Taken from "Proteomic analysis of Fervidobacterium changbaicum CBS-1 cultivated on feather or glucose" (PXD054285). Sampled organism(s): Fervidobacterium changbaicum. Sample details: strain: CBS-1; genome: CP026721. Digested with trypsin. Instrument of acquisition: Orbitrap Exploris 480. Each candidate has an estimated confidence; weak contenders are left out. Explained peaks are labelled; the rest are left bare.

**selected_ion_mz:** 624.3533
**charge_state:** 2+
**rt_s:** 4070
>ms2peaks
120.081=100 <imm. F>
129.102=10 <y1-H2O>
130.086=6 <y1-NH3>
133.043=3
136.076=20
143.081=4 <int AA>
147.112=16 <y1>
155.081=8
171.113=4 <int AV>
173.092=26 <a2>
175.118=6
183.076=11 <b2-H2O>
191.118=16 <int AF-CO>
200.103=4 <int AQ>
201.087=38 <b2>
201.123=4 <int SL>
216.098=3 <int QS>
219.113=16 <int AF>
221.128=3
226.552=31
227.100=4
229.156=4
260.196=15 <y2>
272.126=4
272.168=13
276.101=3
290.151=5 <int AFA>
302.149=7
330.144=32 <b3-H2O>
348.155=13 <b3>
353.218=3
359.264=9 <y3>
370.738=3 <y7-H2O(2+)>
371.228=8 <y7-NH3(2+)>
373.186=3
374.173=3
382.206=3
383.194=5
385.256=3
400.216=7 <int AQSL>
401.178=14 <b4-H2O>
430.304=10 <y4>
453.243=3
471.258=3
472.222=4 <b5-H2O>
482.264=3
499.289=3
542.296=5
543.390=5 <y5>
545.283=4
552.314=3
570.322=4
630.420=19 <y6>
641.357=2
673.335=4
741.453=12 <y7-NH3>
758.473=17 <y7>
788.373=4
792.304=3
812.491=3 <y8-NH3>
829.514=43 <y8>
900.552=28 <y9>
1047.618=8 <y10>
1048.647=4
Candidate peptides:
#1 EAFAAQSLAVIK (0.99)
PTMs: none
Theoretical neutral mass: 1246.6921 Da
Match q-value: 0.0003
Protein match: Acetyl-CoA C-acetyltransferase (CBS1_09230, A0ABX5QTQ4)
Precursor neutral mass: 1246.692 Da
Peptide ends: one end was not made by the enzyme
Order not shown by the fragments: E1-A2